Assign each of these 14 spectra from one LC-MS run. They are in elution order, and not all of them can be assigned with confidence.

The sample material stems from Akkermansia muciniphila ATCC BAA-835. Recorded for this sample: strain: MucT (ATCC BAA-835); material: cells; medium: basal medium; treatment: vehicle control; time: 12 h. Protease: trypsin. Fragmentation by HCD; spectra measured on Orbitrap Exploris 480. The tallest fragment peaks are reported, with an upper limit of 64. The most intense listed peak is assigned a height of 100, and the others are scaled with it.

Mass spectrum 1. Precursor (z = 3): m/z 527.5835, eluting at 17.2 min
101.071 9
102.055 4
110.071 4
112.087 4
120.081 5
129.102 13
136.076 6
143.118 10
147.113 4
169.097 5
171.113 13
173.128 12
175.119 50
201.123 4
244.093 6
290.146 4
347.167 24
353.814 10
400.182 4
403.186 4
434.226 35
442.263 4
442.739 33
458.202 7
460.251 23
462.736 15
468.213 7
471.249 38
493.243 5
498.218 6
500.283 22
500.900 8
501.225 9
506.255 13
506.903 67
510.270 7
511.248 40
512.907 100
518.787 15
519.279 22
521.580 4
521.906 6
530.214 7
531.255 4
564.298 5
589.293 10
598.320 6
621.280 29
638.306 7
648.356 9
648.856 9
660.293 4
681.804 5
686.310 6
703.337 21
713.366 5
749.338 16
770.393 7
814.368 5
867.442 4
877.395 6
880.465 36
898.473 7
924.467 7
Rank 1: ARFMDQQNELGDR isolated at M+1 - 99%
Order not fixed by the main ion series: A1-M4
Labelled peaks: 175.12 (y1); 290.15 (y2); 347.17 (y3); 460.25 (y4); 589.29 (y5); 703.34 (y6); 506.26 (b4); 621.28 (b5); 749.34 (b6); 877.40 (b7); 686.31 (y6-NH3); 814.37 (y7-NH3); 101.07 (immonium Q); 102.06 (immonium E); 112.09 (immonium R-NH3); 120.08 (immonium F)

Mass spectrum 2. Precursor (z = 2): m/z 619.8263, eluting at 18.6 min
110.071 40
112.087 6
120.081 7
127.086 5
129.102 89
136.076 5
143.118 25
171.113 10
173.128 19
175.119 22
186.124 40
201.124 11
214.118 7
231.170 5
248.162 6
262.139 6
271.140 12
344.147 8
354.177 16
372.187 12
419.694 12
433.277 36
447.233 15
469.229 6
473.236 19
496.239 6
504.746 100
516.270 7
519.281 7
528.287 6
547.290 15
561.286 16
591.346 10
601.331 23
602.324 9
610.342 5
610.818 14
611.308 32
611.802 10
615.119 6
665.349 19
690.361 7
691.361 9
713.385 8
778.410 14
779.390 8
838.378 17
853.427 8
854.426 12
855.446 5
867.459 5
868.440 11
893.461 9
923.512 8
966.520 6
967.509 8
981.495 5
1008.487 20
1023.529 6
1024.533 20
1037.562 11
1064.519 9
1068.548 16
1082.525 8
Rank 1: AVSNRHIDDLV - 99%
Error: -2.8 ppm
Order not fixed by the main ion series: A1-V2, S3-N4, I7-D8
Labelled peaks: 231.17 (y2); 867.46 (y7); 1068.55 (y9); 171.11 (b2); 372.19 (b4); 528.29 (b5); 665.35 (b6); 893.46 (b8); 447.23 (b8(2+)); 1008.49 (b9); 504.75 (b9(2+)); 561.29 (b10(2+)); 354.18 (b4-H2O); 496.24 (b9-NH3(2+)); 143.12 (a2); 610.82 (prec-H2O(2+)); 611.31 (prec-NH3(2+)); 344.15 (int(IDD)); 110.07 (immonium H); 112.09 (immonium R-NH3)

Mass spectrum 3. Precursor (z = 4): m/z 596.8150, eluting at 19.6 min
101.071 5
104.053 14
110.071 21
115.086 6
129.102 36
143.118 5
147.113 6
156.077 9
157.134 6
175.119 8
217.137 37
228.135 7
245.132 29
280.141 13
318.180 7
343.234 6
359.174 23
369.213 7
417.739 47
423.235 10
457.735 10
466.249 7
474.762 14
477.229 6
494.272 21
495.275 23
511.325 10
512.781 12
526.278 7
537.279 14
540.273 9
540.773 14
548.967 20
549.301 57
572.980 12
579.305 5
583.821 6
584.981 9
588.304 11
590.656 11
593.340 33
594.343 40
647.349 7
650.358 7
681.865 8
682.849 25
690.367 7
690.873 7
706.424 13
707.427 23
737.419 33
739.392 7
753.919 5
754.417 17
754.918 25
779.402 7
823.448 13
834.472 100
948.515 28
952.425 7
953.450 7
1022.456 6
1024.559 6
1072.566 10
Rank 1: KAVRPTEQNPEGGIQEINGPIH - 90%
Error: +2.7 ppm
Order not fixed by the main ion series: K1-N9, P10-G13, G19-I21
Labelled peaks: 156.08 (y1); 423.24 (y4); 537.28 (y5); 650.36 (y6); 779.40 (y7); 1024.56 (b9); 512.78 (b9(2+)); 682.85 (b13(2+)); 739.39 (b14(2+)); 101.07 (immonium Q); 110.07 (immonium H)

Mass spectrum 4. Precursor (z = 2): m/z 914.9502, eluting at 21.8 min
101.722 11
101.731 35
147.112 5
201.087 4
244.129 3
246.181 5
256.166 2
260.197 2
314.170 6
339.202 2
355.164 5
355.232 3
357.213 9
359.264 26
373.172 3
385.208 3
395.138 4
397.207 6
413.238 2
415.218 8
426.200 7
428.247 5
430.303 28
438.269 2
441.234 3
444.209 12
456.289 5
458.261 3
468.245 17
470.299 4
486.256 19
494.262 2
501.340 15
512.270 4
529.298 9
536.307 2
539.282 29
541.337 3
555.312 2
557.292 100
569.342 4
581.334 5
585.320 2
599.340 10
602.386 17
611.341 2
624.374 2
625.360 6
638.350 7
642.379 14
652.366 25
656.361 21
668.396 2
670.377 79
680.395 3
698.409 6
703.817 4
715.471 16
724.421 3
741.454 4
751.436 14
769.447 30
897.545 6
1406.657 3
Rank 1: no confident match

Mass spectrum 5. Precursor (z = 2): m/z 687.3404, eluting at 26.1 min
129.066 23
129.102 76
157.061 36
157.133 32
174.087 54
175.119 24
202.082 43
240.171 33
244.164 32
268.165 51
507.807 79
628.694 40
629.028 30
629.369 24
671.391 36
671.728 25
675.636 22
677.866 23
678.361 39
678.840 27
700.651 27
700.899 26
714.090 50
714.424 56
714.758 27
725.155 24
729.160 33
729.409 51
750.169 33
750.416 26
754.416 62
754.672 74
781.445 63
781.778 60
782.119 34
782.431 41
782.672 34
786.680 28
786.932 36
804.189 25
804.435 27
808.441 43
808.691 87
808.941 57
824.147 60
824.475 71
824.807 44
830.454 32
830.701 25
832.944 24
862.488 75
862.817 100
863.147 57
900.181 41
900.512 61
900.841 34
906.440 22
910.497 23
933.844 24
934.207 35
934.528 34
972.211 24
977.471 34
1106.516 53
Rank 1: [Delta:H(2)C(2)]-LQEAADNLMSAGK - 35%
Labelled peaks: 906.44 (y9); 977.47 (y10); 1106.52 (y11); 268.17 (b2); 129.10 (y1-H2O); 240.17 (a2); 678.84 (prec-NH3(2+))

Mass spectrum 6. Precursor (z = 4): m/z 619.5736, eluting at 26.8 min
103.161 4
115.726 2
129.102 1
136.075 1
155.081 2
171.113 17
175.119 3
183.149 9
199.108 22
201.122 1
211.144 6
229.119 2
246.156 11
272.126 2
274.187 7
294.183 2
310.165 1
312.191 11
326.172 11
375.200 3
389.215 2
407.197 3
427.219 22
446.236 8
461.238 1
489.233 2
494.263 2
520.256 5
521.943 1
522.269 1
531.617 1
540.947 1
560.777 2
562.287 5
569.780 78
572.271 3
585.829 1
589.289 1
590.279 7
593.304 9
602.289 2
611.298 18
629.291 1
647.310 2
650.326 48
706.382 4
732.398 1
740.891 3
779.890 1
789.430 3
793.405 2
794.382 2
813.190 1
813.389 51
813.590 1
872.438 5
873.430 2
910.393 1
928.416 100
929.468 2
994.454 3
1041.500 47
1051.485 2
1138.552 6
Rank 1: AAEVKDTSLRVPSGC[Propionamide]TGIVMDVR - 40%
Labelled peaks: 175.12 (y1); 274.19 (y2); 389.22 (y3); 520.26 (y4); 310.17 (y5(2+)); 789.43 (y7); 272.13 (b3); 585.83 (b11(2+)); 706.38 (b14(2+)); 793.41 (b15(2+)); 872.44 (b17(2+))

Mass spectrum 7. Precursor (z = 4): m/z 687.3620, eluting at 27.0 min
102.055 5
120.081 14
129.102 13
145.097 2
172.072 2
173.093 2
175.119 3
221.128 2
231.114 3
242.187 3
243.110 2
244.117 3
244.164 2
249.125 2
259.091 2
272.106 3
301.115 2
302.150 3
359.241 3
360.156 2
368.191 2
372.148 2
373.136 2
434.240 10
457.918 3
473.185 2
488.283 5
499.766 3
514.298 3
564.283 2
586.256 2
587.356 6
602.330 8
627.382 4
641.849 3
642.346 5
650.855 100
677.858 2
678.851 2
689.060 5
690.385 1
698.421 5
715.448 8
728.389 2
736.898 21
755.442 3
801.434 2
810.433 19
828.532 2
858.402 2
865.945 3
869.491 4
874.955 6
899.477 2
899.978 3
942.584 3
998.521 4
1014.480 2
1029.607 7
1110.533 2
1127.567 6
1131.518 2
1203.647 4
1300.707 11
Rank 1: LKNASLAGNEEFTAPC[Propionamide]SNIKVEIAR - 90%
Error: +2.5 ppm
Order not fixed by the main ion series: L1-K2, N3-S5, I23-A24
Labelled peaks: 175.12 (y1); 359.24 (y3); 488.28 (y4); 587.36 (y5); 715.45 (y6); 828.53 (y7); 942.58 (y8); 1029.61 (y9); 1203.65 (y10); 602.33 (y10(2+)); 1300.71 (y11); 650.86 (y11(2+)); 434.24 (y11(3+)); 457.92 (y12(3+)); 736.90 (y13(2+)); 810.43 (y14(2+)); 874.96 (y15(2+)); 242.19 (b2); 514.30 (b5); 627.38 (b6); 698.42 (b7); 755.44 (b8); 869.49 (b9); 998.52 (b10); 499.77 (b10(2+)); 1127.57 (b11); 564.28 (b11(2+)); 641.85 (y11-H2O(2+)); 642.35 (y11-NH3(2+)); 677.86 (y12-NH3(2+)); 728.39 (y13-NH3(2+)); 801.43 (y14-H2O(2+)); 865.95 (y15-H2O(2+)); 1110.53 (b11-NH3); 145.10 (int(TA-CO)); 172.07 (int(GN)); 173.09 (int(TA)); 221.13 (int(FT-CO)); 231.11 (int(FT-H2O)); 243.11 (int(AGN)); 249.13 (int(FT)); 259.09 (int(EE)); 272.11 (int(PC[Propionamide])); 301.12 (int(GNE)); 373.14 (int(NEE)); 473.19 (int(PC[Propionamide]SN)); 102.06 (immonium E); 120.08 (immonium F)

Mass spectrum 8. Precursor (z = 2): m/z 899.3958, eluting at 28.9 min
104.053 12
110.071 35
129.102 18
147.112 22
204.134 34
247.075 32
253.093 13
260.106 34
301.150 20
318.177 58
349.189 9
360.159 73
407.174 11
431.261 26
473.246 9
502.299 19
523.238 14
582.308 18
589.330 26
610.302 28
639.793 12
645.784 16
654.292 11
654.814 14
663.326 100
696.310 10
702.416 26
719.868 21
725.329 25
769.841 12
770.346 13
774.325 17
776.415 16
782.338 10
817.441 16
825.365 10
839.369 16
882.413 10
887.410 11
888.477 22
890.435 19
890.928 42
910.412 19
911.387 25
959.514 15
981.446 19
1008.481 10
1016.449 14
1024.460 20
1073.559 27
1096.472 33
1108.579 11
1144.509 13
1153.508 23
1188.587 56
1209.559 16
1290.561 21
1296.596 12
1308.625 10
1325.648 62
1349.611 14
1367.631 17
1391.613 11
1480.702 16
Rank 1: MQFTHEIEQMC[Propionamide]CVK - 75%
Labelled peaks: 147.11 (y1); 349.19 (y3); 523.24 (y4); 782.34 (y6); 911.39 (y7); 1024.46 (y8); 1153.51 (y9); 1290.56 (y10); 645.78 (y10(2+)); 1391.61 (y11); 696.31 (y11(2+)); 769.84 (y12(2+)); 260.11 (b2); 407.17 (b3); 774.33 (b6); 887.41 (b7); 1016.45 (b8); 1144.51 (b9); 129.10 (y1-H2O); 825.37 (y13-NH3(2+)); 104.05 (immonium M); 110.07 (immonium H); 770.35 (y12(2+) 13C)

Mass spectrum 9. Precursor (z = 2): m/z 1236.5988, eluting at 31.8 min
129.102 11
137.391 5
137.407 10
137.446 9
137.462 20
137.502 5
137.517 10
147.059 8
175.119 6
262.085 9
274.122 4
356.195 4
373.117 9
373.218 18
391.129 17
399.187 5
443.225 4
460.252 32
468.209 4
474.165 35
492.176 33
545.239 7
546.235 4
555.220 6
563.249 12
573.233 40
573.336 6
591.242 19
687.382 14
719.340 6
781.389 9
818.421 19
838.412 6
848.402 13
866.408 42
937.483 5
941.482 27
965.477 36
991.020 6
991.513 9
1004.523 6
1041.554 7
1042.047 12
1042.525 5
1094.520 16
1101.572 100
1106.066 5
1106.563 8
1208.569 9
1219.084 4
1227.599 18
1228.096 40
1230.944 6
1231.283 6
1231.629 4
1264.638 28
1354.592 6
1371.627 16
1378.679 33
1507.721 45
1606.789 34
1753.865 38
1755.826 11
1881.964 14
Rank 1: C[Propionamide]SETVKFVENYPSVMNISPTR - 75%
Labelled peaks: 175.12 (y1); 373.22 (y3); 460.25 (y4); 573.34 (y5); 687.38 (y6); 818.42 (y7); 1004.52 (y9); 1101.57 (y10); 1264.64 (y11); 1378.68 (y12); 1507.72 (y13); 1606.79 (y14); 1753.87 (y15); 1881.96 (y16); 941.48 (y16(2+)); 991.02 (y17(2+)); 1106.07 (y19(2+)); 262.09 (b2); 391.13 (b3); 492.18 (b4); 591.24 (b5); 719.34 (b6); 866.41 (b7); 965.48 (b8); 1094.52 (b9); 1208.57 (b10); 1371.63 (b11); 356.20 (y3-NH3); 443.23 (y4-NH3); 373.12 (b3-H2O); 474.17 (b4-H2O); 573.23 (b5-H2O); 848.40 (b7-H2O); 1354.59 (b11-NH3); 147.06 (a1); 563.25 (a5); 838.41 (a7); 937.48 (a8); 1227.60 (prec-H2O(2+)); 1228.10 (prec-NH3(2+)); 1106.56 (y19(2+) 13C)

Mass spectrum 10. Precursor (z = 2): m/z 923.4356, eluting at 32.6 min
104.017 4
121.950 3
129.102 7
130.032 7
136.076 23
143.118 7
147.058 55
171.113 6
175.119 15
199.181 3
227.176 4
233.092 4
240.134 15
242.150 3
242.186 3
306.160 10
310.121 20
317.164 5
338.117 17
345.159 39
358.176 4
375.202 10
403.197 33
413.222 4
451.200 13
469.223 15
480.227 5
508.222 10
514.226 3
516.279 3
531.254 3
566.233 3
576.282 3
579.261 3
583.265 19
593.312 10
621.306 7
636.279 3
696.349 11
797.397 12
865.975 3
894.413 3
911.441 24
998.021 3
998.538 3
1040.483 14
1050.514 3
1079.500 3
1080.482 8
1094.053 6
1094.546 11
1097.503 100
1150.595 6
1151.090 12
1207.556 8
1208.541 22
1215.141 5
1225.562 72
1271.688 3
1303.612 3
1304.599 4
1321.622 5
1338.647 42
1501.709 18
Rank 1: GLC[Propionamide]YLQGENTLNYMR - 75%
Labelled peaks: 175.12 (y1); 306.16 (y2); 469.22 (y3); 583.27 (y4); 696.35 (y5); 797.40 (y6); 911.44 (y7); 1040.48 (y8); 1097.50 (y9); 1225.56 (y10); 1338.65 (y11); 1501.71 (y12); 171.11 (b2); 345.16 (b3); 508.22 (b4); 621.31 (b5); 566.23 (y4-NH3); 894.41 (y7-NH3); 1079.50 (y9-H2O); 1080.48 (y9-NH3); 1207.56 (y10-H2O); 1208.54 (y10-NH3); 1321.62 (y11-NH3); 143.12 (a2); 317.16 (a3); 480.23 (a4); 593.31 (a5); 242.15 (int(LQ)); 310.12 (int(C[Propionamide]Y-CO)); 338.12 (int(C[Propionamide]Y)); 451.20 (int(LC[Propionamide]Y)); 579.26 (int(C[Propionamide]YLQ)); 136.08 (immonium Y)

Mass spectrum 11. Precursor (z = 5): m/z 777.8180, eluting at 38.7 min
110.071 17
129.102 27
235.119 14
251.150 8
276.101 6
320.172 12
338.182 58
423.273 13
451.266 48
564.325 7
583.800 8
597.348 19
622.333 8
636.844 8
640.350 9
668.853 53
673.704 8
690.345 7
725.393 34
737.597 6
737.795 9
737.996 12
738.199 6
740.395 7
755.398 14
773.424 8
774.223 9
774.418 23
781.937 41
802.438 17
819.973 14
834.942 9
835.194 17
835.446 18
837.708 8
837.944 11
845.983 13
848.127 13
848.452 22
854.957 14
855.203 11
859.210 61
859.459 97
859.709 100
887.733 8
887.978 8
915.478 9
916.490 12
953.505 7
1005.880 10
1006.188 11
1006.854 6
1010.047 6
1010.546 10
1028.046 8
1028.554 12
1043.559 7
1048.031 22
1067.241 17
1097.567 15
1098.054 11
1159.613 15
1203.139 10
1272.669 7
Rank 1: ISHIPHALSALCVHSALDGGDVKLLGLVSAGGFRDTTR isolated at M+1 - 90%
Order not fixed by the main ion series: I1-S2, P5-H6, S9-L11, A16-D18, G19-D21, V28-R38
Labelled peaks: 583.80 (y11(2+)); 640.35 (y12(2+)); 668.85 (y13(2+)); 725.39 (y14(2+)); 781.94 (y15(2+)); 845.98 (y16(2+)); 564.33 (y16(3+)); 597.35 (y17(3+)); 1010.05 (y20(2+)); 673.70 (y20(3+)); 1159.61 (y23(2+)); 773.42 (y23(3+)); 1203.14 (y24(2+)); 802.44 (y24(3+)); 848.13 (y25(3+)); 915.48 (y27(3+)); 1005.88 (y30(3+)); 1043.56 (y31(3+)); 1067.24 (y32(3+)); 737.60 (y36(5+)); 338.18 (b3); 451.27 (b4); 622.33 (b12(2+)); 740.40 (b14(2+)); 1048.03 (b21(2+)); 1097.57 (b22(2+)); 320.17 (b3-H2O); 423.27 (a4); 774.22 (prec-NH3(5+)); 235.12 (int(PH)); 251.15 (int(HI)); 110.07 (immonium H); 737.80 (y36(5+) 13C); 738.00 (y36(5+) 13C2); 738.20 (y36(5+) 13C3); 774.42 (prec-NH3(5+) 13C); 1010.55 (y20(2+) 13C)

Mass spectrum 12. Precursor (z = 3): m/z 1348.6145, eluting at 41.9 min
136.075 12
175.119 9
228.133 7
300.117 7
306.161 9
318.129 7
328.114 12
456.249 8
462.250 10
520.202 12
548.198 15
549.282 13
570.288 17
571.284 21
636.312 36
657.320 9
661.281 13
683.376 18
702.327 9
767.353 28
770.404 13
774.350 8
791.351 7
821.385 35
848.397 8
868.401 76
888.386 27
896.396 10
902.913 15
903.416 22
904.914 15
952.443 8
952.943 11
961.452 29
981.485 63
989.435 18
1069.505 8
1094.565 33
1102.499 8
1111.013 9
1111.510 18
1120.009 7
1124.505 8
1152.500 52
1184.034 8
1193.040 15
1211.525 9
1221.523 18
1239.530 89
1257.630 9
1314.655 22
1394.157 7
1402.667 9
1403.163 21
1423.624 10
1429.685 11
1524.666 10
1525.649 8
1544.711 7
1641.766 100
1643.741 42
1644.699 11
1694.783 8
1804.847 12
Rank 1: GLREDMGETYSPSTGLNISETYPDDGYIITMSSGVMR isolated at M+1 - 99%
Order not fixed by the main ion series: G1-D5, G7-E8, P12-S13, S19-E20, G34-V35
Labelled peaks: 175.12 (y1); 306.16 (y2); 462.25 (y4); 549.28 (y5); 636.31 (y6); 767.35 (y7); 868.40 (y8); 981.49 (y9); 1094.57 (y10); 1257.63 (y11); 1314.66 (y12); 1429.69 (y13); 1544.71 (y14); 1641.77 (y15); 821.39 (y15(2+)); 1804.85 (y16); 902.91 (y16(2+)); 1402.67 (y26(2+)); 571.28 (b5); 702.33 (b6); 888.39 (b8); 989.44 (b9); 1152.50 (b10); 1239.53 (b11); 1423.62 (b13); 1524.67 (b14); 791.35 (b15(2+)); 1694.78 (b16); 904.91 (b17(2+)); 961.45 (b18(2+)); 1069.51 (b20(2+)); 1120.01 (b21(2+)); 1394.16 (y26-NH3(2+)); 1221.52 (b11-H2O); 896.40 (b17-NH3(2+)); 952.44 (b18-H2O(2+)); 952.94 (b18-NH3(2+)); 1111.01 (b21-H2O(2+)); 1111.51 (b21-NH3(2+)); 1193.04 (b22-NH3(2+)); 1124.51 (a10); 228.13 (int(LN)); 300.12 (int(SET-H2O)); 318.13 (int(SET)); 328.11 (int(PDD)); 456.25 (int(PSTGL)); 548.20 (int(PDDGY)); 570.29 (int(PSTGLN)); 661.28 (int(PDDGYI)); 136.08 (immonium Y); 903.42 (y16(2+) 13C); 1403.16 (y26(2+) 13C)

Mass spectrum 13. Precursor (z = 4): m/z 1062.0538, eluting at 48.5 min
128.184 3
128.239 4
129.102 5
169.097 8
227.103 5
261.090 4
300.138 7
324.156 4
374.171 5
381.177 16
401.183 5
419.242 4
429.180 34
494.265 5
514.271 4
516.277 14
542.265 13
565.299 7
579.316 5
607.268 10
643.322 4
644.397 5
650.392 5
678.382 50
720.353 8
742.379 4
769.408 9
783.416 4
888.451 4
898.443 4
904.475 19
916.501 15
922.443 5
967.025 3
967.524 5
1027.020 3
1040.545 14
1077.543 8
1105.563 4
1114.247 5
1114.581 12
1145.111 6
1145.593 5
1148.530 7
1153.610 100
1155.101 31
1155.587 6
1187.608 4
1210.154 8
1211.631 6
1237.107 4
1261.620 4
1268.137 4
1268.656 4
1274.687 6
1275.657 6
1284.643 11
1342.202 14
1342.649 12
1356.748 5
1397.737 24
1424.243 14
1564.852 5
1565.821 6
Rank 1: LPPEAAVPEPPADIPAMEIPEFTPAVHAGLWENLPKPFR isolated at M+1 - 90%
Order not fixed by the main ion series: L1-A6, P8-E9, P10-D13, P15-A16, P20-E21, P24-V26, H27-A28, G29-L34, P35-K36, P37-R39
Labelled peaks: 419.24 (y3); 644.40 (y5); 1356.75 (y11); 1564.85 (y13); 916.50 (y16(2+)); 967.03 (y17(2+)); 1040.55 (y18(2+)); 1153.61 (y20(2+)); 769.41 (y20(3+)); 1210.15 (y21(2+)); 1274.69 (y22(2+)); 1424.24 (y25(2+)); 1114.25 (y30(3+)); 579.32 (b6); 678.38 (b7); 904.48 (b9); 1284.64 (b13); 1397.74 (b14); 1565.82 (b16); 1145.11 (y20-NH3(2+)); 650.39 (a7); 169.10 (int(PA)); 227.10 (int(PE)); 261.09 (int(ME)); 300.14 (int(PAM)); 324.16 (int(PPE)); 374.17 (int(PEF)); 381.18 (int(PPAD)); 429.18 (int(PAME)); 494.27 (int(PPADI)); 542.27 (int(PAMEI)); 565.30 (int(PPEAAV)); 967.52 (y17(2+) 13C); 1114.58 (y30(3+) 13C)

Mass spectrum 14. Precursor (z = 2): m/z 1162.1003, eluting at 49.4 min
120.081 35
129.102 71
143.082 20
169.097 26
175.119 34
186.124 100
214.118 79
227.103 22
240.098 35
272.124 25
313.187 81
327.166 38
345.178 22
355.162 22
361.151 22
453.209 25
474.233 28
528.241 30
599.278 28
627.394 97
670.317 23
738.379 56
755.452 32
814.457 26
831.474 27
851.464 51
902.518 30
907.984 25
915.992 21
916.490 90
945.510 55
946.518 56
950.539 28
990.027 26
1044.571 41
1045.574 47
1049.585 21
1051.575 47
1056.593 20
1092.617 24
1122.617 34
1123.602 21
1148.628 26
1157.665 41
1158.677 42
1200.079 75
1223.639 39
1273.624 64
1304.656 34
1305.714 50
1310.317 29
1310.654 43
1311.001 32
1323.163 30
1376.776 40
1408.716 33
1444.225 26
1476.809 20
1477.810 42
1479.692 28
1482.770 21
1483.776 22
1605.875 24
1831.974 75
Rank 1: SGISFPEGATAFLVN[Deamidated]GNSSLVVR - 85%
Error: +0.2 ppm
Order not fixed by the main ion series: S1-S4, P6-E7, G8-A9, G16-V22
Labelled peaks: 175.12 (y1); 831.47 (y8); 946.52 (y9); 1045.57 (y10); 1158.68 (y11); 1305.71 (y12); 1376.78 (y13); 1477.81 (y14); 1605.88 (y16); 1831.97 (y18); 916.49 (y18(2+)); 990.03 (y19(2+)); 345.18 (b4); 814.46 (y8-NH3); 907.98 (y18-NH3(2+)); 327.17 (b4-H2O); 474.23 (b5-H2O); 272.12 (int(VN[Deamidated]G)); 355.16 (int(PEGA)); 120.08 (immonium F)